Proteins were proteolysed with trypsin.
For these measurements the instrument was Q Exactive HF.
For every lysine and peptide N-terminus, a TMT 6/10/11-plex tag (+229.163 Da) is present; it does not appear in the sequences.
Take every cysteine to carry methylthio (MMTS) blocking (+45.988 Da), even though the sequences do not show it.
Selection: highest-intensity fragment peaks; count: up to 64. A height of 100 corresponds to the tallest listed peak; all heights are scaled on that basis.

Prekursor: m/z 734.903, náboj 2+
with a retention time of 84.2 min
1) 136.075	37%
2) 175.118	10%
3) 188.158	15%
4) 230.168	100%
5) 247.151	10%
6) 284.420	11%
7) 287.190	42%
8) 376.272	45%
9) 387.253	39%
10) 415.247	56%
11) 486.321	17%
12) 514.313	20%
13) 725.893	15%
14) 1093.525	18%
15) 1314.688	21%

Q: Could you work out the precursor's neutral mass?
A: In daltons, 1467.791, from (m/z − 1.00728) × 2.

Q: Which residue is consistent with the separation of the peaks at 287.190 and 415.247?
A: gap=128.057; residue=glutamine (Q); residue mass=128.059

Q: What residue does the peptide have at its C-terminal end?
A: K = lysine.

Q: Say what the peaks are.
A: 230.168 = tag ion, 415.247 = b(2)+, 376.272 = y(1)+, 287.190 = b(1)+, 387.253 = a(2)+, 136.075 = imm(Y), 514.313 = b(3)+, 1093.525 = b(8)+, 486.321 = a(3)+, 725.893 = prec-H2O++

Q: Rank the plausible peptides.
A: GQVYATEDK
Match confidence: secure, 98%